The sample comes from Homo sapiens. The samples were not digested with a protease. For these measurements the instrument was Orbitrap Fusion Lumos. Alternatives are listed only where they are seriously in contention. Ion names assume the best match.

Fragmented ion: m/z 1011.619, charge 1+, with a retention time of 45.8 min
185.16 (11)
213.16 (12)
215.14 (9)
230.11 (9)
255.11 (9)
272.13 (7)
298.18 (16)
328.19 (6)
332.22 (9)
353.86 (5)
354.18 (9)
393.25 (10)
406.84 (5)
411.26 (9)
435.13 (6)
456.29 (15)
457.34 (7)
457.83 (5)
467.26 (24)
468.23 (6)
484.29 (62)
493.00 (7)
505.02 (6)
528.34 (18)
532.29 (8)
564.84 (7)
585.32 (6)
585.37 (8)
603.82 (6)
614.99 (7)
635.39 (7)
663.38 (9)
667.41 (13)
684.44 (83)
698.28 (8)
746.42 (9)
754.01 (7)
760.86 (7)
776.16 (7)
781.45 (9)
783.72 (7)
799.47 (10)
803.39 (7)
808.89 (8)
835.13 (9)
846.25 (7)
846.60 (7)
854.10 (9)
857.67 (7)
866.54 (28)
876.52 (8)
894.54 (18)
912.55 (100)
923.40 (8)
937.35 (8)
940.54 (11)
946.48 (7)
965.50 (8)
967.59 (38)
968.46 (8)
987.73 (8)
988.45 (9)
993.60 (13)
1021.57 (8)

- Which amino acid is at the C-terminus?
  Valine, V.

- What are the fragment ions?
  332.22 = y3 +TLV, 528.34 = y5 +PV, 684.44 = y6 +R, 799.47 = y7 +D, 213.16 = b2 +IV, 328.19 = b3 +D, 484.29 = b4 +R, 781.45 = b7 +PVT, 894.54 = b8 +L, 667.41 = y6-NH3, 467.26 = b4-NH3, 663.38 = b6-NH3, 876.52 = b8-H2O, 185.16 = a2, 456.29 = a4, 866.54 = a8, 993.60 = precursor-H2O, 298.18 = PVT internal, 411.26 = PVTL internal

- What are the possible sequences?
  IVDRPVTLV, probability 0.98